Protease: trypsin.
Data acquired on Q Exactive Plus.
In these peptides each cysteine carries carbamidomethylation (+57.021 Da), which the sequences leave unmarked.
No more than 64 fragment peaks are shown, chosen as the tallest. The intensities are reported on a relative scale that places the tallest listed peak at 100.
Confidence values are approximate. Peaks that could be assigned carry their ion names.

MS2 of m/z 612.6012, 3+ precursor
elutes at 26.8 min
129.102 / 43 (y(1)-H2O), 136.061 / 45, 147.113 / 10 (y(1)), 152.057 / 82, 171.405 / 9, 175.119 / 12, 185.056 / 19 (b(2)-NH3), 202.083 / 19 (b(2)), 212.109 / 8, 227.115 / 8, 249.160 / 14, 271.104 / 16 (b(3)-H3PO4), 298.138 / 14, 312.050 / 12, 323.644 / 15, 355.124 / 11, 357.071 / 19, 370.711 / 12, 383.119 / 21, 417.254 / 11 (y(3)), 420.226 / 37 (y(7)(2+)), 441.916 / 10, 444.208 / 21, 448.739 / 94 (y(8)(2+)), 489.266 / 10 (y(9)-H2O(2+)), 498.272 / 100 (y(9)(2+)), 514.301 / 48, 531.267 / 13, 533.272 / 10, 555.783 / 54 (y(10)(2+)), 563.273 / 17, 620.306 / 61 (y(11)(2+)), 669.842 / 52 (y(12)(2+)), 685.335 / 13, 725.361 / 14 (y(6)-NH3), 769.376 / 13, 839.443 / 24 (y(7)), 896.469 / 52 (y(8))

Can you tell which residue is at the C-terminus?
Lysine, i.e. K.

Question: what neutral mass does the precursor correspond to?
Taking the proton mass 1.00728 off the m/z and then multiplying by 3 gives 1834.782 Da.

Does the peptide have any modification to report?
Yes, the following: phosphorylation on S3.

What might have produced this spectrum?
SNS(ph)EVEDVGPTSHNRK
Assignment confidence: almost certain